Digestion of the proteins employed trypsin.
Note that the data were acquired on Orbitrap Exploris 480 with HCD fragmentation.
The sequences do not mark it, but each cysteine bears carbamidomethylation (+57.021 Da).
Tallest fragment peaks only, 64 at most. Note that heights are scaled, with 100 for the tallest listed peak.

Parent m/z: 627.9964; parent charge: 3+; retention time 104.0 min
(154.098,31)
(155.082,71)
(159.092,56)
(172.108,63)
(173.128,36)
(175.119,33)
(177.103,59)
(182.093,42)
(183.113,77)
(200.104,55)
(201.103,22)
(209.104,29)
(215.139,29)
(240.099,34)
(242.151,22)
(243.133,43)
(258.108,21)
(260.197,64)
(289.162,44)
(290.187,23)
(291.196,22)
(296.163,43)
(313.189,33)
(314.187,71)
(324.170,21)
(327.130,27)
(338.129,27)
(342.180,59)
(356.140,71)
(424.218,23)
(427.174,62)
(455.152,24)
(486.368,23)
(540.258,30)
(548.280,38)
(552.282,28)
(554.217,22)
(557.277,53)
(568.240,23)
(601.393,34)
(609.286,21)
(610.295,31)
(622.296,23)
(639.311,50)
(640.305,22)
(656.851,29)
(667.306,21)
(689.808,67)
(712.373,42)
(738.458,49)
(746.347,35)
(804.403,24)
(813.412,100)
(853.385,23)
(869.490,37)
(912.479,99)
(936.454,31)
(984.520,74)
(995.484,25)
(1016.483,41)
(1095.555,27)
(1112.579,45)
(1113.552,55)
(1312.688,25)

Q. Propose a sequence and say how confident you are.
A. QALEQSLQDMHDLLLK
Conf.: 0.99

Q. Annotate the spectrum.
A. 172.108: a2, 182.093: b2-H2O, 200.104: b2, 260.197: y2, 296.163: b3-NH3, 313.189: b3, 424.218: b4-H2O, 486.368: y4, 548.280: y9-NH3++, 552.282: b5-H2O, 601.393: y5, 639.311: b6-H2O, 656.851: y11++, 689.808: b12-H2O++, 712.373: y12-NH3++, 738.458: y6, 746.347: b13-H2O++, 869.490: y7, 984.520: y8, 995.484: b9-H2O, 1095.555: y9-NH3, 1112.579: y9, 1312.688: y11